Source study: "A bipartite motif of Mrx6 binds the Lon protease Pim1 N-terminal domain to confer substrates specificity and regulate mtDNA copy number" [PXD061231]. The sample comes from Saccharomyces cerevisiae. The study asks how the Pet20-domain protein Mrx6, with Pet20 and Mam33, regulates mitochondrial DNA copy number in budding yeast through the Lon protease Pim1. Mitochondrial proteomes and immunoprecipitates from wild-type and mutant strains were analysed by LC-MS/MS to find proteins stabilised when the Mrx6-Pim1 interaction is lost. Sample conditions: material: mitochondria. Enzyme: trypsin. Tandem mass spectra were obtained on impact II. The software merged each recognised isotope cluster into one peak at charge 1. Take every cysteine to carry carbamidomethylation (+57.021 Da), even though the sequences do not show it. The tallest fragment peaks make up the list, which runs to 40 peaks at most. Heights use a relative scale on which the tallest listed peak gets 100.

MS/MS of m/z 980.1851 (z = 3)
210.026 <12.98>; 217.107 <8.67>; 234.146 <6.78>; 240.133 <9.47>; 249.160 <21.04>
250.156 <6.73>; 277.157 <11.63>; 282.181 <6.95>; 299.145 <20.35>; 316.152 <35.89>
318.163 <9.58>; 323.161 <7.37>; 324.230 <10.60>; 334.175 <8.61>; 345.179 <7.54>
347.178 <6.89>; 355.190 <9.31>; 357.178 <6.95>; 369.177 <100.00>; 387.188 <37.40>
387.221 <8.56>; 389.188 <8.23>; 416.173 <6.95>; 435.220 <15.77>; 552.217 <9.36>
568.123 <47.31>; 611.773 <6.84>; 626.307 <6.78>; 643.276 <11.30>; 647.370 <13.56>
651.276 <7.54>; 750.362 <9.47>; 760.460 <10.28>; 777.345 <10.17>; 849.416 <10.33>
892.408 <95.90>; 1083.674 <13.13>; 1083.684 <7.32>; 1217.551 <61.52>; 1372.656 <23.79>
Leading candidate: LYGEGTAIPDSHDVVTEAPLIIQTAISK
Probability: 60%
Measured neutral mass: 2937.533 Da
Fragment ions:
* 234.146 = y2
* 249.160 = a2
* 277.157 = b2
* 334.175 = b3
* 647.370 = y6
* 760.460 = y7
* 1083.674 = y10